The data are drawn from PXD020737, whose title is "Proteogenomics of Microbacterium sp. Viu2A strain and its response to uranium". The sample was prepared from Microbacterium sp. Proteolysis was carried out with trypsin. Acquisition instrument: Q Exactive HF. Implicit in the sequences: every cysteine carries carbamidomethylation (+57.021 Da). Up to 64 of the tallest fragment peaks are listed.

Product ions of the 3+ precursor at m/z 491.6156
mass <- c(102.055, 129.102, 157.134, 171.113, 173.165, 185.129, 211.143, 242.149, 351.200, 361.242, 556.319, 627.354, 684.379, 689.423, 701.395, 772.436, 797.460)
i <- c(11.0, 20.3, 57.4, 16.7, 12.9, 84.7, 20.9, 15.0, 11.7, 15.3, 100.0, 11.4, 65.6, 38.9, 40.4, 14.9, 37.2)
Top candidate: LAFGALQALGDAGLR
Estimated probability: 0.60
Observed mass: 1471.825 Da
What each peak is: 351.20: y7++, 185.13: b2, 701.40: b7, 772.44: b8, 684.38: b7-NH3, 157.13: a2, 171.11: LG internal, 242.15: LQ internal